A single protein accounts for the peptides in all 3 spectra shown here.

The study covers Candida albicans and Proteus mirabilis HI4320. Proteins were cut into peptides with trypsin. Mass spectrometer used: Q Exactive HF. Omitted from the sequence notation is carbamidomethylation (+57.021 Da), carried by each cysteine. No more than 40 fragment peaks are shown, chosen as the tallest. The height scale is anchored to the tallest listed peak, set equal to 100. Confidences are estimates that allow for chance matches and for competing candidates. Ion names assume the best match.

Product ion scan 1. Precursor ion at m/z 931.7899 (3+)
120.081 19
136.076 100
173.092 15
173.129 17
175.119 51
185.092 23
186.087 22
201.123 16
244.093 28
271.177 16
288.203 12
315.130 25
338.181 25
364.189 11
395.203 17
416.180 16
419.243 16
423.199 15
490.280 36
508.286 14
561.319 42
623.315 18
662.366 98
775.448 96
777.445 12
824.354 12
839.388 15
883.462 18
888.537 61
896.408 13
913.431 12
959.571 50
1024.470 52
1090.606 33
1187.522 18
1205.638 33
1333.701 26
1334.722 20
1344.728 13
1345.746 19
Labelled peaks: {"imm(Y)": 136.076, "internal-TA": 173.092, "a2": 173.129, "y1": 175.119, "internal-GQ": 186.087, "b2": 201.123, "internal-QD": 244.093, "y2-17": 271.177, "y2": 288.203, "internal-EGQ": 315.130, "b3": 338.181, "b4": 395.203, "internal-TAQD": 416.180, "y3": 419.243, "internal-HGLD": 423.199, "y4": 490.280, "b5": 508.286, "y5": 561.319, "b6": 623.315, "y6": 662.366, "y7": 775.448, "b8": 839.388, "y8": 888.537, "b9": 896.408, "y9": 959.571, "b10": 1024.470, "y10": 1090.606, "b11": 1187.522, "y11": 1205.638, "y12": 1333.701}
Proposed sequence: TVHGLDSEGQYTTAQDMALLTAAMIR
Estimated confidence: 99%

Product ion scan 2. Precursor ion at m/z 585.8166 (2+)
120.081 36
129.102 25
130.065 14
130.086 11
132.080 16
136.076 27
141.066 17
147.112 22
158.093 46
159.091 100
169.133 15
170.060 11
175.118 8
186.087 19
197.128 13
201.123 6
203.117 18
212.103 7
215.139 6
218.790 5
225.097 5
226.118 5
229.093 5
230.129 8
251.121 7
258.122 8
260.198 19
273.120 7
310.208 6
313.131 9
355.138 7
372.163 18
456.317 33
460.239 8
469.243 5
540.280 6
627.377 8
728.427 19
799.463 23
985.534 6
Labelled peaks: {"y1-18": 129.102, "y1-17": 130.086, "y1": 147.112, "a2": 158.093, "imm(W)": 159.091, "internal-PV-28": 169.133, "b2": 186.087, "internal-PV": 197.128, "internal-NP": 212.103, "internal-AW-28": 230.129, "internal-AW": 258.122, "y2": 260.198, "internal-TGN": 273.120, "internal-PVL": 310.208, "b3-17": 355.138, "b3": 372.163, "y4": 456.317, "y6": 627.377, "y7": 728.427, "y8": 799.463, "y9": 985.534}
Proposed sequence: NAWATGNPVLK
Estimated confidence: 99%

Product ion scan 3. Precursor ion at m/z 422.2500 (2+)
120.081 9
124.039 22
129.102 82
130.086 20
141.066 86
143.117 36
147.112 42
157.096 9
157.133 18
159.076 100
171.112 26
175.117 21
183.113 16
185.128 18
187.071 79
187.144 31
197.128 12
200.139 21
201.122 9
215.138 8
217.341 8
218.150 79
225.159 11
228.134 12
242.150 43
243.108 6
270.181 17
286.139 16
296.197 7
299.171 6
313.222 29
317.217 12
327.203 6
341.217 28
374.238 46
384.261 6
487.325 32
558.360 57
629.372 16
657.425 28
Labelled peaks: {"y1-18": 129.102, "y1-17": 130.086, "internal-VA-28": 143.117, "y1": 147.112, "internal-GV": 157.096, "internal-AL-28": 157.133, "a2": 159.076, "internal-VA": 171.112, "internal-AL": 185.128, "b2": 187.071, "y2-18": 200.139, "y2-17": 201.122, "y2": 218.150, "internal-GVA": 228.134, "internal-ALG": 242.150, "internal-LGV": 270.181, "b3": 286.139, "y3": 317.217, "internal-VALG": 341.217, "y4": 374.238, "y5": 487.325, "y6": 558.360, "y7": 657.425}
Proposed sequence: GEVALGVAK
Estimated confidence: 99%

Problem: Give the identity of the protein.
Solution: serine-type D-Ala-D-Ala carboxypeptidase (dacC, B4ET08, Proteus mirabilis).

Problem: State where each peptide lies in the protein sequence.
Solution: NAWATGNPVLK (96-106), TVHGLDSEGQYTTAQDMALLTAAMIR (171-196), GEVALGVAK (308-316).

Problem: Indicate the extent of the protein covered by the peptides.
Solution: Sequence coverage: 46/400 residues, 12%.